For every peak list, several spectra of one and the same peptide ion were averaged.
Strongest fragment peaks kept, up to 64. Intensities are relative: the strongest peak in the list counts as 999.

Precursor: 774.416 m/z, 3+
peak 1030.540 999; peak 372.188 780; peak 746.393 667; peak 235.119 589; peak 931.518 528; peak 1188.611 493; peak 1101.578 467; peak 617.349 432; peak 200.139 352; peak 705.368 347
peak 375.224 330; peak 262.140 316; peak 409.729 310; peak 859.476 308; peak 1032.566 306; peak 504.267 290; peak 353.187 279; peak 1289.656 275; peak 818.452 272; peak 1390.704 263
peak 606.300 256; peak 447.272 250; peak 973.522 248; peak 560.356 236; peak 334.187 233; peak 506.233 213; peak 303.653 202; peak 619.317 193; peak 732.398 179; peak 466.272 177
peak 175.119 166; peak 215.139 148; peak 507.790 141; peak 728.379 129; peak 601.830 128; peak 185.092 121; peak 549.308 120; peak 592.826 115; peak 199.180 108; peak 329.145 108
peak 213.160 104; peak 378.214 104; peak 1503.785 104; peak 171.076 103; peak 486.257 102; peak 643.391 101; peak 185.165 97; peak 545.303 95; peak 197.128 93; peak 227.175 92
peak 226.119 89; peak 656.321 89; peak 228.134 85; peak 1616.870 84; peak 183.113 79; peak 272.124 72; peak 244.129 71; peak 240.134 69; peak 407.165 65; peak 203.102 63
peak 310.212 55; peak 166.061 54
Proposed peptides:
1. AKGDPHVLLTTSAGNIELELDK [high, 99%]
Molecular formula: C101H169N27O35
Share of listed intensity explained: 81%
Protein's organism: Escherichia coli
Peaks accounted for: [(183.113, "b2-NH3+"), (185.092, "internal-TT-H2O"), (185.165, "internal-VL-CO"), (197.128, "internal-LT-H2O"), (199.180, "internal-LL-CO"), (200.139, "b2+"), (203.102, "internal-TT"), (213.160, "internal-VL"), (215.139, "internal-LT"), (226.119, "b5-H2O++"), (227.175, "internal-LL"), (228.134, "internal-NI"), (235.119, "internal-PH"), (240.134, "b3-NH3+"), (244.129, "y2-H2O+"), (262.140, "y2+"), (303.653, "b6++"), (334.187, "internal-PHV"), (353.187, "b7++"), (372.188, "b4+"), (375.224, "y3+"), (407.165, "internal-GDPH"), (409.729, "b8++"), (447.272, "internal-PHVL"), (466.272, "b9++"), (486.257, "y4-H2O+"), (504.267, "y4+"), (507.790, "b10-H2O++"), (560.356, "internal-PHVLL"), (601.830, "b12-H2O++"), (606.300, "b6+"), (617.349, "y5+"), (705.368, "b7+"), (728.379, "y6-H2O+"), (746.393, "y6+"), (818.452, "b8+"), (859.476, "y7+"), (973.522, "y8+"), (1030.540, "y9+"), (1101.578, "y10+"), (1188.611, "y11+"), (1289.656, "y12+"), (1390.704, "y13+"), (1503.785, "y14+"), (1616.870, "y15+")]

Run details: The sample under study is from Escherichia coli. Fragmentation was carried out by HCD.